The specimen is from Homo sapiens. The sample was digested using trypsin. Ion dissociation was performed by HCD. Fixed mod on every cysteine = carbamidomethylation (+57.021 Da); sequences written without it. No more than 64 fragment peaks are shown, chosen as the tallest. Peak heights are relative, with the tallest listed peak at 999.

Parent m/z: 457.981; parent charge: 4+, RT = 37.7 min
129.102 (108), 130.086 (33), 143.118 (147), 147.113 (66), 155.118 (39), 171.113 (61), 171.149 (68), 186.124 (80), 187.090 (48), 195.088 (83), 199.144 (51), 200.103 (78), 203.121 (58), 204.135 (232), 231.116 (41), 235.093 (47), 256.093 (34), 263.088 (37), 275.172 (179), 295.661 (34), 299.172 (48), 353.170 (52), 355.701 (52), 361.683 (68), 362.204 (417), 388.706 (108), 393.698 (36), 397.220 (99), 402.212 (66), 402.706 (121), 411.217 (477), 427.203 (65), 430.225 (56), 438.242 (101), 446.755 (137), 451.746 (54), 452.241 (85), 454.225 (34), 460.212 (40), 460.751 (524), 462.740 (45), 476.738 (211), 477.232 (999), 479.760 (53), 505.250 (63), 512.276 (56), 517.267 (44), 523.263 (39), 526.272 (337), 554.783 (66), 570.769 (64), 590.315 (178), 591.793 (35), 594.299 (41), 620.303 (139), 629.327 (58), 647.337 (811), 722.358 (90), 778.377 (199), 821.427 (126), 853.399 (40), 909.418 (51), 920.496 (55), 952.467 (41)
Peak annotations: {"y1-H2O": 129.10, "y1-NH3": 130.09, "GL-CO internal": 143.12, "y1": 147.11, "GL internal": 171.11, "VV-CO internal": 171.15, "y2-H2O": 186.12, "b2": 195.09, "VV internal": 199.14, "AQ internal": 200.10, "VM-CO internal": 203.12, "y2": 204.14, "VM internal": 231.12, "MM-CO internal": 235.09, "MM internal": 263.09, "y3": 275.17, "y6²⁺": 295.66, "AQV internal": 299.17, "b7-NH3²⁺": 353.17, "b7²⁺": 361.68, "y4": 362.20, "b8-H2O²⁺": 402.21, "b8-NH3²⁺": 402.71, "b8²⁺": 411.22, "b9-H2O²⁺": 451.75, "b9-NH3²⁺": 452.24, "b9²⁺": 460.75, "y5": 477.23, "b5-H2O": 505.25, "b10-H2O²⁺": 517.27, "b5": 523.26, "b10²⁺": 526.27, "y6": 590.32, "b11²⁺": 591.79, "b6": 594.30, "b12²⁺": 620.30, "y7-H2O": 629.33, "y7": 647.34, "b7": 722.36, "y8": 778.38, "b8": 821.43, "y9": 909.42, "b9": 920.50}
Match: GHKAEAQVVMMGLDSAGK, probability 99%
PTMs: none
Explained intensity: 82%
Bonds covered: 14 of 17
Protein: ADP-ribosylation factor-like protein 11 (ARL11, Q969Q4)
Organism: Homo sapiens